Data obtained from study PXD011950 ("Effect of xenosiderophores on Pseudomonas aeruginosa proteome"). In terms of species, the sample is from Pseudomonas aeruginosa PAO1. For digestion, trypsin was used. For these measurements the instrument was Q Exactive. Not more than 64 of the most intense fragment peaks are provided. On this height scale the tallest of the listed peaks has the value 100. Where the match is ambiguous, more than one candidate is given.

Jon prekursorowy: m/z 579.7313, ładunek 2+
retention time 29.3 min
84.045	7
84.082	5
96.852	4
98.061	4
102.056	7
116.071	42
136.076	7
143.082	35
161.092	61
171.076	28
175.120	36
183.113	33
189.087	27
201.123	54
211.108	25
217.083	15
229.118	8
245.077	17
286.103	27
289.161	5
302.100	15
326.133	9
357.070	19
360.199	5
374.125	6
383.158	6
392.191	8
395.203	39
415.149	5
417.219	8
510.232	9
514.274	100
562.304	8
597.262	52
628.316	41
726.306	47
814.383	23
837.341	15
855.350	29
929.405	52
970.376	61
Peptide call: STDEESDGYR
Confidence: 0.99
PTMs: none
Explained intensity: 48%
Protein: Translation initiation factor IF-2 (infB, Q9HV55)
Location: 223-232
Precursor neutral mass: 1157.448 Da
Peaks accounted for: y1 = 175.120, y3 = 395.203, y4 = 510.232, y5 = 597.262, y6 = 726.306, y7 = 855.350, y8 = 970.376, b2 = 189.087, y7-H2O = 837.341, b2-H2O = 171.076, b3-H2O = 286.103, b4-H2O = 415.149, a2 = 161.092, int(TD) = 217.083, int(DE) = 245.077, imm E-H2O = 84.045, imm E = 102.056, imm Y = 136.076
Probable co-eluting peptide: EVDGENPGANR/2 at m/z 579.26, with b2 = 229.118, y2 = 289.161, y3 = 360.199, y4 = 417.219, y5 = 514.274, y6 = 628.316, y8 = 814.383, y9 = 929.405